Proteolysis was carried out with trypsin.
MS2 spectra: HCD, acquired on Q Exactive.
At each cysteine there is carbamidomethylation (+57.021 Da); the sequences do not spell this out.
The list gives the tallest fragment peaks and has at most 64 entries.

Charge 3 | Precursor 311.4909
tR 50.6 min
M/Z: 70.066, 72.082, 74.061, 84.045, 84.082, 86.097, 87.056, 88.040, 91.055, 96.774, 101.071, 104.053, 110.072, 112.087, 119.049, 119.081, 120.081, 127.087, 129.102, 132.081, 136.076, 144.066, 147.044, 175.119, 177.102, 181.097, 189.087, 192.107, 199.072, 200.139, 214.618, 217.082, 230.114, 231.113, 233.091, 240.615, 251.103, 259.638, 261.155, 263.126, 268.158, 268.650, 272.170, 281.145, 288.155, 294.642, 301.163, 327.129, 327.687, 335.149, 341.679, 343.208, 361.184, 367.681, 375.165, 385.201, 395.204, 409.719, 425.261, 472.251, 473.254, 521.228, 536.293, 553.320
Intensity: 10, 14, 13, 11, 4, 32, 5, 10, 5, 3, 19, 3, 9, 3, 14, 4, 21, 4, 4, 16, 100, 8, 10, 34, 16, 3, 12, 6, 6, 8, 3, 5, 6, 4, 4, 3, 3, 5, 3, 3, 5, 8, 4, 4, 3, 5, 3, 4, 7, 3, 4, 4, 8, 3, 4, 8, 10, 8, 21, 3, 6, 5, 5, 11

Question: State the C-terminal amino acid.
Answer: Arginine, i.e. R.

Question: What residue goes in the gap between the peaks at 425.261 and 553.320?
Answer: The gap amounts to 128.059; the matching residue is glutamine (Q) at residue mass 128.059.

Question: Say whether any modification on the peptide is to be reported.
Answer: No modification to report.

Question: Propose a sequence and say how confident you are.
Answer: YDTQIHR
Reliability: 99%
Other contenders: none in contention

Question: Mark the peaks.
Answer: Imm-T (74.061) | Imm-Q-NH3 (84.045) | Imm-L/I (86.097) | Imm-D (88.040) | Imm-Q (101.071) | Imm-H (110.072) | Imm-R-NH3 (112.087) | Imm-Y (136.076) | y1 (175.119) | DT-CO internal (189.087) | DT-H2O internal (199.072) | DT internal (217.082) | TQ internal (230.114) | a2 (251.103) | y4-NH3^2 (268.650) | y5^2 (327.687) | y6^2 (385.201) | y3 (425.261) | y4-NH3 (536.293) | y4 (553.320)

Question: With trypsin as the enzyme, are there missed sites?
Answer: Missed cleavages: none.

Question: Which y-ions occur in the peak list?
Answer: y1, y3, y4, y5 and y6.

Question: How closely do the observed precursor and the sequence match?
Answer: Computed m/z 311.4910, giving -0.3 ppm error.

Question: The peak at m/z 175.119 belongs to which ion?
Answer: What appears at m/z 175.119 is y1, namely the last residue (R), charge 1+.